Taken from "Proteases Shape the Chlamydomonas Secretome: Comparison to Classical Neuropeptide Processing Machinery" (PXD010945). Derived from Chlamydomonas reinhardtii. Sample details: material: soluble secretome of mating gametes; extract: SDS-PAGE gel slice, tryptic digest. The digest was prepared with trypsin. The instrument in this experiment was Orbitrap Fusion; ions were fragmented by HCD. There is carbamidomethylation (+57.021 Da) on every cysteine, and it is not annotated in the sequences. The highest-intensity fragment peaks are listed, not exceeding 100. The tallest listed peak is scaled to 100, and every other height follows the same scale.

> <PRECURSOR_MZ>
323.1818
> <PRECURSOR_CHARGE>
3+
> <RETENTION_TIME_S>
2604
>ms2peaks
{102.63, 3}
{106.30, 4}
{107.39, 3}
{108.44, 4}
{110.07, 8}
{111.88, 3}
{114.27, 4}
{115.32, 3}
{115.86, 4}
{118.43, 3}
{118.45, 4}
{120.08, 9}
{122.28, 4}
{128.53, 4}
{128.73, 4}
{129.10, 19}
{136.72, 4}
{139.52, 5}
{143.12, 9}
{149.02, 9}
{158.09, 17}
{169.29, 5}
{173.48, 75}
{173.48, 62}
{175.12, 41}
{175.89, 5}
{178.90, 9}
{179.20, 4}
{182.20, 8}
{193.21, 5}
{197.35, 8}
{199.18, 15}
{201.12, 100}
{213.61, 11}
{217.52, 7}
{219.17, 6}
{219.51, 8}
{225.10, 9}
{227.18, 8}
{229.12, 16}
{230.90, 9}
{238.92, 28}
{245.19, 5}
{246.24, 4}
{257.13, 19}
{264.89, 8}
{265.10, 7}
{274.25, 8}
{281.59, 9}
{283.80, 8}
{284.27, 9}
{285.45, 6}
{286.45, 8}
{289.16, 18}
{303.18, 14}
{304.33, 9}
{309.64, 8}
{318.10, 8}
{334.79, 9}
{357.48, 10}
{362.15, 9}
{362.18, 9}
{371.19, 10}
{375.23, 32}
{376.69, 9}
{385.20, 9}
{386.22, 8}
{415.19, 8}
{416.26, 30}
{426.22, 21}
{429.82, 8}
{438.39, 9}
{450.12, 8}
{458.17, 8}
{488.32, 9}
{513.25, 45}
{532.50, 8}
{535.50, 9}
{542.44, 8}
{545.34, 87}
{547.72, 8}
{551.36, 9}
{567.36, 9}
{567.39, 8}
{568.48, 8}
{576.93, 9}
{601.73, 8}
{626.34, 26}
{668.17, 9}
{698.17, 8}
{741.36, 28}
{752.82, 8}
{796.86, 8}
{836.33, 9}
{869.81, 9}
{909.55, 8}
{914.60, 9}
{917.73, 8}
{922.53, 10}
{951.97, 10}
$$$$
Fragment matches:
ion	m/z
y1 +R	175.12
y2 +N	289.16
y3 +H	426.22
y3(2+)	213.61
y4 +S	513.25
y4(2+)	257.13
y5 +L	626.34
y6 +D	741.36
y6(2+)	371.19
b2 +LL	227.18
y1-17	158.09
y6-18(2+)	362.18
a2	199.18
immonium H	110.07
Candidate: LLDLSHNR, 0.99
Modifications: none
Formula: C41H70N14O13
Monoisotopic mass: 966.5247 Da
Intensity explained: 21%
Cleavages seen: 6 of 7
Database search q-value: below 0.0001
Protein: EF-hand domain-containing protein (CHLRE_12g522300v5, A0A2K3D481)
Protein's organism: Chlamydomonas reinhardtii
Measured neutral mass: 966.524 Da